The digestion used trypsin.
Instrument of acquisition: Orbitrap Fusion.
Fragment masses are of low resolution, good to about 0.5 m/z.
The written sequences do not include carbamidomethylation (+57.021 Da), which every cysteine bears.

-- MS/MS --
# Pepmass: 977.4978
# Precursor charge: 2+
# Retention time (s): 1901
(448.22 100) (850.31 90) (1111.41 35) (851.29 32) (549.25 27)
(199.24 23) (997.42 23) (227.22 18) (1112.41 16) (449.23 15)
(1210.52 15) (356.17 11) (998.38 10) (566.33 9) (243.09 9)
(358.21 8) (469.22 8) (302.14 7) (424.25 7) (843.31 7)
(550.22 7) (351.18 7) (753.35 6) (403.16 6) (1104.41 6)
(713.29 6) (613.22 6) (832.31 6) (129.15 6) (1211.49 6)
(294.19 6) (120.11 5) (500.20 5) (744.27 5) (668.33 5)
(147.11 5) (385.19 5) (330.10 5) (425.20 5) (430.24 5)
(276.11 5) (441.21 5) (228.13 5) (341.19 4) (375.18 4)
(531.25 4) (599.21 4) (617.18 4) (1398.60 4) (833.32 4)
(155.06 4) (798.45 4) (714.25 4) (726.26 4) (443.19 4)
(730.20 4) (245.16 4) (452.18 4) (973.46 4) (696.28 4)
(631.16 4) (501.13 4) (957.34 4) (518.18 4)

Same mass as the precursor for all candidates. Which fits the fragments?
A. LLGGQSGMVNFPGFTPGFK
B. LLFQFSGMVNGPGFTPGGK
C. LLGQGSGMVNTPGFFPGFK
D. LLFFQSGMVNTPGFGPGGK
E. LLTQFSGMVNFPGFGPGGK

Candidate A, LLGGQSGMVNFPGFTPGFK. In terms of matched b and y ions, the counts are 20 for A, 3 for B, 14 for C, 3 for D and 3 for E.

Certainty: 0.99
Peak labels: y1 147.11, y2 294.19, y3 351.18, y4 448.22, y5 549.25, y6 696.28, y7 753.35, y8 850.31, y9 997.42, y10 1111.41, y11 1210.52, y13 1398.60, b2 227.22, b4 341.19, b5 469.22, b7 613.22, b8 744.27, b9 843.31, b10 957.34, b11 1104.41, y2-18 276.11, y4-18 430.24, y5-18 531.25, y8-18 832.31, b5-17 452.18, b8-18 726.26, a2 199.24, a5 441.21, imm F 120.11, y4 isotope 449.23, y5 isotope 550.22, y8 isotope 851.29, y9 isotope 998.38, y10 isotope 1112.41, y11 isotope 1211.49